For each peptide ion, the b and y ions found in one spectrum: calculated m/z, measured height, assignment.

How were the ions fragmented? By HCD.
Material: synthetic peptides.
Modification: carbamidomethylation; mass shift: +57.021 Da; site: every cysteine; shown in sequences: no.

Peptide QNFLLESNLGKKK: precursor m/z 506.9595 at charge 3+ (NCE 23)
| 147.113 | 48 | y1,
| 243.109 | 63 | b2,
| 387.745 | 143 | y7^2,
| 390.177 | 32 | b3,
| 452.267 | 444 | y8^2,
| 460.324 | 48 | y4,
| 508.809 | 999 | y9^2,
| 565.351 | 412 | y10^2,
| 638.885 | 317 | y11^2,
| 686.883 | 32 | b12^2,
| 695.906 | 95 | y12^2,
| 774.483 | 32 | y7

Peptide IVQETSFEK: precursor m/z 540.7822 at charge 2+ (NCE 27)
| 147.113 | 40 | y1,
| 213.160 | 410 | b2,
| 276.155 | 30 | y2,
| 306.155 | 10 | y5^2,
| 341.218 | 80 | b3,
| 423.224 | 50 | y3,
| 434.706 | 160 | y7^2,
| 470.261 | 20 | b4,
| 484.240 | 100 | y8^2,
| 510.256 | 80 | y4,
| 611.304 | 170 | y5,
| 740.346 | 300 | y6,
| 868.405 | 999 | y7,
| 967.473 | 200 | y8

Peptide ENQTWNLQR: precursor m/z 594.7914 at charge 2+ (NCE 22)
| 175.119 | 370 | y1,
| 244.093 | 150 | b2,
| 303.178 | 440 | y2,
| 358.696 | 20 | y5^2,
| 372.151 | 190 | b3,
| 416.262 | 280 | y3,
| 473.199 | 60 | b4,
| 473.249 | 280 | y7^2,
| 530.305 | 999 | y4,
| 659.278 | 70 | b5,
| 716.384 | 869 | y5,
| 773.321 | 30 | b6,
| 817.432 | 779 | y6,
| 886.405 | 40 | b7,
| 945.490 | 270 | y7,
| 1014.464 | 40 | b8

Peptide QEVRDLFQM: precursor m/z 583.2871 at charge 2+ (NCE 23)
| 150.058 | 346 | y1,
| 258.108 | 77 | b2,
| 278.117 | 538 | y2,
| 425.185 | 192 | y3,
| 444.732 | 115 | b7^2,
| 508.762 | 999 | b8^2,
| 513.278 | 77 | b4,
| 741.389 | 230 | b6,
| 809.397 | 154 | y6,
| 888.457 | 960 | b7,
| 908.466 | 230 | y7,
| 1016.516 | 346 | b8,
| 1037.508 | 77 | y8

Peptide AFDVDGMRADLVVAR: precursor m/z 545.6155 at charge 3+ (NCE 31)
| 175.119 | 80 | y1,
| 219.113 | 140 | b2,
| 334.140 | 190 | b3,
| 345.224 | 20 | y3,
| 444.293 | 10 | y4,
| 515.795 | 10 | y9^2,
| 544.306 | 380 | y10^2,
| 557.377 | 60 | y5,
| 601.819 | 699 | y11^2,
| 651.353 | 490 | y12^2,
| 672.404 | 20 | y6,
| 708.867 | 999 | y13^2,
| 743.441 | 20 | y7,
| 782.401 | 80 | y14^2

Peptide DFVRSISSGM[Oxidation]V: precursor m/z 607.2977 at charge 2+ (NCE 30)
| 118.086 | 100 | y1,
| 263.103 | 130 | b2,
| 265.122 | 210 | y2,
| 322.143 | 100 | y3,
| 362.171 | 30 | b3,
| 403.214 | 30 | b7^2,
| 409.175 | 40 | y4,
| 475.241 | 100 | b9^2,
| 496.207 | 80 | y5,
| 518.272 | 80 | b4,
| 548.758 | 50 | b10^2,
| 605.304 | 70 | b5,
| 718.388 | 420 | b6,
| 805.420 | 300 | b7,
| 852.424 | 90 | y8,
| 892.452 | 180 | b8,
| 949.474 | 999 | b9,
| 951.493 | 90 | y9,
| 1096.509 | 240 | b10

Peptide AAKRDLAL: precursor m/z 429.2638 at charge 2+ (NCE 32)
| 132.102 | 819 | y1,
| 143.081 | 320 | b2,
| 203.139 | 400 | y2,
| 271.656 | 500 | b5^2,
| 328.198 | 360 | b6^2,
| 358.227 | 180 | y6^2,
| 363.716 | 320 | b7^2,
| 393.745 | 300 | y7^2,
| 427.278 | 100 | b4,
| 542.305 | 839 | b5,
| 587.351 | 320 | y5,
| 655.389 | 999 | b6,
| 715.446 | 739 | y6,
| 726.426 | 859 | b7,
| 786.483 | 300 | y7

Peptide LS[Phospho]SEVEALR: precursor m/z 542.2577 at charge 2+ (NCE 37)
| 175.119 | 549 | y1,
| 281.090 | 60 | b2,
| 288.203 | 110 | y2,
| 359.240 | 509 | y3,
| 488.283 | 809 | y4,
| 587.351 | 999 | y5,
| 716.394 | 330 | y6,
| 803.426 | 430 | y7,
| 970.424 | 30 | y8

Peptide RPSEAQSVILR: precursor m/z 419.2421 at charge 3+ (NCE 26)
| 175.119 | 130 | y1,
| 201.147 | 50 | y3^2,
| 235.622 | 10 | b4^2,
| 250.681 | 20 | y4^2,
| 254.161 | 80 | b2,
| 271.140 | 60 | b5^2,
| 288.203 | 260 | y2,
| 294.197 | 10 | y5^2,
| 335.169 | 20 | b6^2,
| 341.193 | 40 | b3,
| 378.685 | 30 | b7^2,
| 401.287 | 999 | y3,
| 470.236 | 400 | b4,
| 500.355 | 280 | y4,
| 541.273 | 400 | b5,
| 587.388 | 569 | y5,
| 669.331 | 80 | b6,
| 715.446 | 30 | y6,
| 756.363 | 80 | b7,
| 855.432 | 20 | b8

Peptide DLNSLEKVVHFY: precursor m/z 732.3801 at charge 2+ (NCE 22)
| 182.081 | 20 | y1,
| 229.118 | 30 | b2,
| 329.150 | 250 | y2,
| 343.161 | 70 | b3,
| 430.193 | 60 | b4,
| 466.208 | 280 | y3,
| 543.277 | 50 | b5,
| 561.303 | 30 | y9^2,
| 565.277 | 80 | y4,
| 568.309 | 779 | b10^2,
| 618.325 | 190 | y10^2,
| 641.843 | 999 | b11^2,
| 664.345 | 90 | y5,
| 672.320 | 70 | b6,
| 674.867 | 160 | y11^2,
| 792.440 | 110 | y6,
| 800.415 | 20 | b7,
| 899.483 | 80 | b8,
| 921.483 | 120 | y7,
| 998.552 | 230 | b9,
| 1034.567 | 50 | y8,
| 1121.599 | 50 | y9,
| 1135.611 | 180 | b10,
| 1235.642 | 20 | y10

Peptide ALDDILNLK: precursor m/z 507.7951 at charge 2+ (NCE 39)
| 147.113 | 400 | y1,
| 185.128 | 799 | b2,
| 260.197 | 509 | y2,
| 300.155 | 230 | b3,
| 374.240 | 999 | y3,
| 415.182 | 130 | b4,
| 487.324 | 679 | y4,
| 600.408 | 420 | y5,
| 715.435 | 420 | y6,
| 830.462 | 969 | y7,
| 943.546 | 30 | y8

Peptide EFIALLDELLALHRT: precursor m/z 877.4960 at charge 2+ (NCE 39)
| 120.066 | 80 | y1,
| 276.167 | 350 | y2,
| 277.118 | 999 | b2,
| 390.202 | 390 | b3,
| 413.226 | 140 | y3,
| 461.239 | 240 | b4,
| 526.310 | 160 | y4,
| 597.347 | 230 | y5,
| 710.431 | 130 | y6,
| 823.515 | 200 | y7,
| 952.557 | 240 | y8,
| 1067.584 | 320 | y9,
| 1180.668 | 330 | y10,
| 1293.753 | 130 | y11,
| 1364.790 | 80 | y12

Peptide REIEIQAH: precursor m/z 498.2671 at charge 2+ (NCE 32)
| 156.077 | 999 | y1,
| 227.114 | 300 | y2,
| 286.151 | 20 | b2,
| 321.184 | 30 | b5^2,
| 355.172 | 20 | y3,
| 399.235 | 20 | b3,
| 468.257 | 20 | y4,
| 528.278 | 330 | b4,
| 641.362 | 210 | b5,
| 769.420 | 410 | b6,
| 840.457 | 450 | b7